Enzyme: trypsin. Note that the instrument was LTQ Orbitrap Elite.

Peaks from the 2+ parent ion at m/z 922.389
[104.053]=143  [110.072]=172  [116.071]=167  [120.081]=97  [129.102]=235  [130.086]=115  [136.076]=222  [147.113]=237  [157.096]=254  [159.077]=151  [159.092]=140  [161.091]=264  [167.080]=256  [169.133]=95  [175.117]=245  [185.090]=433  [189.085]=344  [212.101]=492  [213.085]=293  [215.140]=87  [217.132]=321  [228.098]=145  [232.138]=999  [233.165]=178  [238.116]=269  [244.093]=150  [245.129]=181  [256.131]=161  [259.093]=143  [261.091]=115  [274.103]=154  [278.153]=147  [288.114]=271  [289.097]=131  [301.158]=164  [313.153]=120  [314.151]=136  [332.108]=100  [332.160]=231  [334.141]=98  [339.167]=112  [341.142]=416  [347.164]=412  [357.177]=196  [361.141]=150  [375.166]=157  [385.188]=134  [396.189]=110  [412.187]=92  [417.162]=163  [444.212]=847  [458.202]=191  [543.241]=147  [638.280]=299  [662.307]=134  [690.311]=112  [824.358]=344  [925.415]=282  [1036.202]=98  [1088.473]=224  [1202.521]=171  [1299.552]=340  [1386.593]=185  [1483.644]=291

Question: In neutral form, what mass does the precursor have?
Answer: Taking the proton mass 1.00728 off the m/z and then multiplying by 2 gives 1842.763 Da.

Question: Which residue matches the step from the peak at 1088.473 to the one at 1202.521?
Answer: The residue matching the gap of 114.048 is asparagine (N), residue mass 114.043.

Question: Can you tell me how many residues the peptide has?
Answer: 16 amino acid residues.

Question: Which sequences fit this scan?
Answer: STGDPSPNYTWYQN[Deamidated]GR (confidence 90%)

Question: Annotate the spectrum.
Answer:
| m/z | ion |
|---|---|
| 136.076 | Imm-Y |
| 159.092 | Imm-W |
| 161.091 | a2 |
| 175.117 | y1 |
| 189.085 | b2 |
| 228.098 | b3-18 |
| 232.138 | y2 |
| 274.103 | internal TGD |
| 347.164 | y3 |
| 458.202 | y4-17 |
| 638.280 | y5 |
| 824.358 | y6 |
| 925.415 | y7 |
| 1088.473 | y8 |
| 1202.521 | y9 |
| 1299.552 | y10 |
| 1386.593 | y11 |
| 1483.644 | y12 |

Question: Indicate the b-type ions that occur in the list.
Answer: b2.

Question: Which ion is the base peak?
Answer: The ion observed at m/z 232.138 is y2. It represents the last 2 residues (GR), charge 1+.

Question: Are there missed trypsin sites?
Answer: Zero.